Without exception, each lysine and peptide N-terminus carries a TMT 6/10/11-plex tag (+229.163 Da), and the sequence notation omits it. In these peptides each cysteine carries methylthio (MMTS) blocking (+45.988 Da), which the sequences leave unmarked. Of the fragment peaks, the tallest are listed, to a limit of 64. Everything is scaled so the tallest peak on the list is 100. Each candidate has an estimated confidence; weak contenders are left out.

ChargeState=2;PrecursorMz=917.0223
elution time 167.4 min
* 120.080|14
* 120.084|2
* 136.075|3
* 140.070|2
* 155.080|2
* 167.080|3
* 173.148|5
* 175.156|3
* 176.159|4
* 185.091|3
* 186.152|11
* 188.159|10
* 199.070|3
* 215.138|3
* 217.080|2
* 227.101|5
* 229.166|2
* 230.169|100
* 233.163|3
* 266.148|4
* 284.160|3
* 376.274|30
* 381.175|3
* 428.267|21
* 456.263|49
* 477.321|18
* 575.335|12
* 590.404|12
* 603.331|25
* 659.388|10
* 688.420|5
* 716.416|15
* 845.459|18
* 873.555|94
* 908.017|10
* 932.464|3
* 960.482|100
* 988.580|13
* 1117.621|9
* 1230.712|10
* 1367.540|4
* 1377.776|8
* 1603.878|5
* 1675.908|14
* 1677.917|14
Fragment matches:
120.080  immonium F
167.080  internal PS-H2O
185.091  internal PS
215.138  internal LT
230.169  whole tag
266.148  internal PSV-H2O
284.160  internal PSV
376.274  y1
428.267  a2
456.263  b2
477.321  y2
575.335  a3
590.404  y3
603.331  b3
688.420  a4
716.416  b4
845.459  b5
873.555  y6
908.017  prec-H2O 2+
960.482  b6
988.580  y7
1117.621  y8
1230.712  y9
1377.776  y10
Peptide candidates:
- PEFLEDPSVLTK, probability 99%
Mods: only the fixed ones; Molecular formula: C79[13C]8H139N15[15N]2O25; Calculated monoisotopic mass: 1832.0337 Da; Intensity explained: 84%; Backbone bonds with an ion: 8 of 11; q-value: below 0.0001; Order not fixed by the main ion series: P1-E2, P7-V9

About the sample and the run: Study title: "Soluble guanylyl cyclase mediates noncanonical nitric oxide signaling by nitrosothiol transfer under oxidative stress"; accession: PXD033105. Species listed for the study: Mus musculus and Rattus norvegicus. Proteolytic enzyme: trypsin. For these measurements the instrument was Q Exactive HF.